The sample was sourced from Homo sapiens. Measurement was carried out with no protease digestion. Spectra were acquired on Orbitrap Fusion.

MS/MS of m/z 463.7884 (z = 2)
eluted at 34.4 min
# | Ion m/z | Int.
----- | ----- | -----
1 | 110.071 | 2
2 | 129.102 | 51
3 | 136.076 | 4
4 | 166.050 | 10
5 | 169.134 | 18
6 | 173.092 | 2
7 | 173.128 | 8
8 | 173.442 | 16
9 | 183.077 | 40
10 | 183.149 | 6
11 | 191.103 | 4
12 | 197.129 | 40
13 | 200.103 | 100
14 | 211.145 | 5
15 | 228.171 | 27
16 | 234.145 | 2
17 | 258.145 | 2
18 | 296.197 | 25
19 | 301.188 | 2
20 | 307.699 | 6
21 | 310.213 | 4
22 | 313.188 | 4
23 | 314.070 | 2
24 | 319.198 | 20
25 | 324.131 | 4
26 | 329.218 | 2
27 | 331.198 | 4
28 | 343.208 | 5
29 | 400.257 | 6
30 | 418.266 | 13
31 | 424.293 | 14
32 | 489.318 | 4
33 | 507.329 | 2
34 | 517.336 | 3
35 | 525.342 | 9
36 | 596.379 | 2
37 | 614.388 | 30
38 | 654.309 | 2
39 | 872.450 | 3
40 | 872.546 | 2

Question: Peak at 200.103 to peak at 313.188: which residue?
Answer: The two peaks differ by 113.085; this matches leucine or isoleucine (L/I), residue mass 113.084.

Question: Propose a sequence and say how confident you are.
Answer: AQIPVVKTA, 99%

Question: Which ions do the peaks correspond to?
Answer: 169.134 PV-28 internal, 173.092 y2-18, 183.077 b2-17, 183.149 IP-28 internal, 191.103 y2, 197.129 PV internal, 200.103 b2, 211.145 IP internal, 228.171 VK internal, 296.197 PVV internal, 301.188 y3-18, 307.699 y6(2+), 310.213 IPV internal, 313.188 b3, 319.198 y3, 329.218 VKT internal, 400.257 y4-18, 418.266 y4, 424.293 PVVK internal, 517.336 y5, 525.342 PVVKT internal, 596.379 y6-18, 614.388 y6